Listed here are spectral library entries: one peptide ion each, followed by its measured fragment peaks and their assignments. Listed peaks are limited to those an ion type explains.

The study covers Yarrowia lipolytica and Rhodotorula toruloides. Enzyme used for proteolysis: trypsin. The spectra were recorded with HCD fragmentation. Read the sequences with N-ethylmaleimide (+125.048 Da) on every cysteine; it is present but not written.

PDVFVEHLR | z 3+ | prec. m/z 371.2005
800.439 / 100 (y6)
783.412 / 5 (y6-NH3)
782.424 / 5 (y6-H2O)
653.371 / 84 (y5)
636.350 / 3 (y5-NH3)
635.364 / 4 (y5-H2O)
558.292 / 3 (b5)
554.303 / 98 (y4)
537.280 / 3 (y4-NH3)
536.294 / 15 (y4-H2O)
530.299 / 5 (a5)
513.245 / 4 (internal FVEH)
507.772 / 12 (y8 2+)
459.223 / 19 (b4)
450.258 / 7 (y7 2+)
431.229 / 15 (a4)
425.261 / 67 (y3)
408.235 / 7 (y3-NH3)
400.724 / 41 (y6 2+)
391.719 / 4 (y6-H2O 2+)
366.178 / 5 (internal VEH)
362.172 / 13 (internal DVF)
327.190 / 14 (y5 2+)
312.155 / 36 (b3)
288.203 / 33 (y2)
277.657 / 5 (y4 2+)
271.176 / 5 (y2-NH3)
268.650 / 8 (y4-H2O 2+)
267.109 / 6 (internal EH)
251.150 / 5 (internal HL)
249.098 / 9 (internal EH-H2O)
247.143 / 19 (internal VF)
223.155 / 5 (internal HL-CO)
219.149 / 44 (internal VF-CO)
215.102 / 26 (internal DV)
213.134 / 20 (y3 2+)
213.087 / 44 (b2)
187.107 / 89 (internal DV-CO)
185.092 / 22 (a2)
175.118 / 36 (y1)
120.080 / 71 (imm. F)
110.071 / 27 (imm. H)
How sure: confident

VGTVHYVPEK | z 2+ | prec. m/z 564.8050
1029.521 / 11 (y9)
982.500 / 33 (b9)
871.462 / 11 (y7)
772.400 / 62 (y6)
756.404 / 77 (b7)
738.390 / 15 (b7-H2O)
728.407 / 14 (a7)
657.334 / 41 (b6)
635.341 / 32 (y5)
555.800 / 40 (precursor-H2O 2+)
515.271 / 61 (y9 2+)
506.265 / 11 (y9-H2O 2+)
494.271 / 17 (b5)
486.760 / 19 (y8 2+)
477.757 / 13 (y8-H2O 2+)
472.276 / 15 (y4)
436.236 / 23 (y7 2+)
400.196 / 16 (internal VHY)
386.703 / 36 (y6 2+)
373.208 / 100 (y3)
355.196 / 10 (y3-H2O)
339.201 / 13 (b4-H2O)
301.129 / 10 (internal HY)
258.144 / 29 (b3)
240.133 / 21 (b3-H2O)
227.101 / 12 (internal PE)
199.108 / 11 (internal PE-CO)
157.096 / 12 (b2)
147.112 / 48 (y1)
130.085 / 21 (y1-NH3)
129.101 / 24 (a2)
How sure: confident

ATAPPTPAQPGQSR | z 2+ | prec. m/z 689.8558
1135.585 / 7 (y11)
1038.531 / 14 (y10)
941.471 / 3 (y9)
840.429 / 14 (y8)
672.337 / 2 (y6)
603.815 / 7 (y12 2+)
568.295 / 100 (y11 2+)
559.291 / 4 (y11-H2O 2+)
544.285 / 6 (y5)
296.160 / 2 (internal PPT)
226.117 / 2 (b3-H2O)
199.106 / 1 (internal PT)
169.097 / 2 (internal AP)
155.081 / 2 (b2-H2O)
How sure: confident

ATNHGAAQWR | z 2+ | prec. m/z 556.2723
939.451 / 14 (y8)
937.423 / 4 (b9)
825.410 / 28 (y7)
688.351 / 100 (y6)
631.330 / 17 (y5)
623.292 / 6 (b7)
560.291 / 13 (y4)
552.248 / 4 (b6)
547.759 / 46 (precursor-NH3 2+)
547.267 / 35 (precursor-H2O 2+)
520.753 / 14 (y9 2+)
512.240 / 11 (y9-NH3 2+)
489.256 / 6 (y3)
481.215 / 6 (b5)
470.229 / 32 (y8 2+)
461.715 / 13 (y8-NH3 2+)
424.192 / 15 (b4)
413.208 / 54 (y7 2+)
396.197 / 23 (a4)
361.199 / 4 (y2)
269.123 / 4 (b3-H2O)
252.108 / 6 (internal NH)
224.114 / 4 (internal NH-CO)
175.118 / 10 (y1)
173.091 / 4 (b2)
155.081 / 5 (b2-H2O)
110.070 / 17 (imm. H)
How sure: confident